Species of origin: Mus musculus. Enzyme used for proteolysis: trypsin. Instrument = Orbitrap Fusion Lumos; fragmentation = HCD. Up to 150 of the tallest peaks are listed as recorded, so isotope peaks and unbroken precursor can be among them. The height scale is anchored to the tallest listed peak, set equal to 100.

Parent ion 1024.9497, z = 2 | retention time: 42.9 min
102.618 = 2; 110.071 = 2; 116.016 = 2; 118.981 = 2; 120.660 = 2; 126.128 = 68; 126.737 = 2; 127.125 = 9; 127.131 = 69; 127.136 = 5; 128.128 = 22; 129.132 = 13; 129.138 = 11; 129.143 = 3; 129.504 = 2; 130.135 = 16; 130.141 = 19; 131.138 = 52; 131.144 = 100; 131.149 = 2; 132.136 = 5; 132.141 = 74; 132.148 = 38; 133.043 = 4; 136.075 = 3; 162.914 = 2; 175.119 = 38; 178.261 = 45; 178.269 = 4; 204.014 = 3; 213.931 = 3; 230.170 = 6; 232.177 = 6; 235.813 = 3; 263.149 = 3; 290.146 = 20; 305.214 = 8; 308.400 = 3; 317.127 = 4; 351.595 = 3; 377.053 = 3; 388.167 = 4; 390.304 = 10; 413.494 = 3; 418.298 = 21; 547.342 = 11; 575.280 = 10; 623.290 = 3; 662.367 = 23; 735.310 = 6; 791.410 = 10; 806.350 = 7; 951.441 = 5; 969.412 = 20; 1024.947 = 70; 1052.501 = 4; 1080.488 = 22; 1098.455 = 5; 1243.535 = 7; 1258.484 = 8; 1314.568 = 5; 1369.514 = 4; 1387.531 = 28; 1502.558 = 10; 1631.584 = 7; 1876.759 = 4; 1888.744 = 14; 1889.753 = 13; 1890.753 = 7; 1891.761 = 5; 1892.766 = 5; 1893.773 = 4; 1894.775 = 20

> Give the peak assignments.
126.128 = reporter ion, 127.125 = reporter ion, 127.131 = reporter ion, 127.136 = reporter ion, 128.128 = reporter ion, 129.132 = reporter ion, 129.138 = reporter ion, 129.143 = reporter ion, 130.135 = reporter ion, 130.141 = reporter ion, 131.138 = reporter ion, 131.144 = reporter ion, 131.149 = reporter ion, 132.136 = reporter ion, 132.141 = reporter ion, 132.148 = reporter ion, 133.043 = immonium C(cam), 136.075 = immonium Y, 175.119 = y1, 290.146 = y2, 305.214 = cleaved tag, 317.127 = internal C(+57.02)GV, 388.167 = internal AC(+57.02)GV, 390.304 = a1, 418.298 = b1, 547.342 = b2, 575.280 = y5, 662.367 = b3, 735.310 = y6, 791.410 = b4, 806.350 = y7, 951.441 = b5, 969.412 = y8, 1024.947 = parent 2+, 1080.488 = b6, 1098.455 = y9, 1243.535 = b7, 1258.484 = y10, 1369.514 = y11-H2O, 1387.531 = y11, 1502.558 = y12, 1631.584 = y13

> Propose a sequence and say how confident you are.
#1 (+304.21)-LEDEC(+57.02)EYAC(+57.02)GVEDR	99%

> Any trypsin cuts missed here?
Missed cleavages: none.